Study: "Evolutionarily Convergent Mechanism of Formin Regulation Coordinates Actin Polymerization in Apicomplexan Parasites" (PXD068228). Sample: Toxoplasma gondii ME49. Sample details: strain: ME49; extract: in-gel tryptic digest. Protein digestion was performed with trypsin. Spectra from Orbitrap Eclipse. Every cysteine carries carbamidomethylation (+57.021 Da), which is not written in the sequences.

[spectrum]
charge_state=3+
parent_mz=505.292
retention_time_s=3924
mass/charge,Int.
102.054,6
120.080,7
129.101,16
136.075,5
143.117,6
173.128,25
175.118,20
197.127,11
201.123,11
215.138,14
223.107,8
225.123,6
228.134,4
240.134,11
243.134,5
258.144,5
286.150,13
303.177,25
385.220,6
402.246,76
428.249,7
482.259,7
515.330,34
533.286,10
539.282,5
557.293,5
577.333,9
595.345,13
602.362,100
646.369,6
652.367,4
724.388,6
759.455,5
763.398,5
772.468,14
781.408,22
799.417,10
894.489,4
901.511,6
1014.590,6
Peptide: ELEKLEGISLVQR
Assignment confidence: 0.99
Bond coverage: 10 of 12; Protein match: Bacterial alpha-2-macroglobulin MG10 domain-containing protein (TGME49_288000, S8EWM8); Location: 1463-1475; Organism: Toxoplasma gondii; Order not fixed by the main ion series: E1-L2, E3-K4
Assigned peaks: y5 (602.362) | y3 (402.246) | y4 (515.330) | y2 (303.177) | internal IS-CO (173.128) | b7-H2O (781.408) | y1 (175.118) | a2 (215.138) | y7 (772.468) | b5-H2O (595.345) | y2-NH3 (286.150) | internal IS (201.123) | internal EK-H2O (240.134) | b7 (799.417) | internal KLEG (428.249) | b4-H2O (482.259) | y9 (1014.590) | y3-NH3 (385.220) | a1 (102.054) | b6-H2O (724.388) | b2-H2O (225.123) | y8 (901.511) | internal EK (258.144) | b2 (243.134) | internal VQ (228.134) | b8-H2O (894.489)